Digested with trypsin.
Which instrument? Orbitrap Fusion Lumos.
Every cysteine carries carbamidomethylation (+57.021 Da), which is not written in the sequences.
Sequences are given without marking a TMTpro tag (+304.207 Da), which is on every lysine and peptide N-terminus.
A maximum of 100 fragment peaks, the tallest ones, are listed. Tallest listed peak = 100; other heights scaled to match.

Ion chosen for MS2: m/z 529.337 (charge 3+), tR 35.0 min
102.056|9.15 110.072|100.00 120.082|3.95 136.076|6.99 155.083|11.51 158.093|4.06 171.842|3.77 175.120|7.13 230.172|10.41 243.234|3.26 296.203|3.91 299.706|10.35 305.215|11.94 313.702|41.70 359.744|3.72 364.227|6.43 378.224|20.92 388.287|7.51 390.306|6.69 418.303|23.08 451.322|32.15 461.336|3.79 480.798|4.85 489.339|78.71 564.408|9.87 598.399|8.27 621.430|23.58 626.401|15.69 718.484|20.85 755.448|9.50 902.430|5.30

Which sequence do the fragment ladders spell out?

With a charge of 3+, the precursor at m/z 529.337 amounts to 1584.989 Da as a neutral molecule.

Series: y; read from: C-terminus; start: water plus a proton (19.018):
y1 451.322: +432.304 = K(+304.21)
y2 564.408: +113.086 = L/I
y3 621.430: +57.022 = G
y4 718.484: +97.054 = P
From the final y ion to the full peptide (MH+): 867.51 = an open gap

For the b series, read from the N-terminus and start from a proton (1.007):
b1 418.303: +417.296 = L/I with the terminal +304.21
b2 489.339: +71.036 = A
b3 626.401: +137.062 = H
b4 755.448: +129.047 = E

Between the cleavages of b 755.448 and y 718.484, by the precursor mass: 113.07 = L/I

Sequence matched: LAHELPGIK (theoretical mass 1584.985 Da). Telling L from I takes more than these masses.

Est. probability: 99%
Peak annotations: y1 = 451.322, y2 = 564.408, y3 = 621.430, y4 = 718.484, y4(2+) = 359.744, b1 = 418.303, b2 = 489.339, b3 = 626.401, b3(2+) = 313.702, b4 = 755.448, b4(2+) = 378.224, a1 = 390.306, a3 = 598.399, internal PG = 155.083, E immonium = 102.056, H immonium = 110.072, cleaved tag = 305.215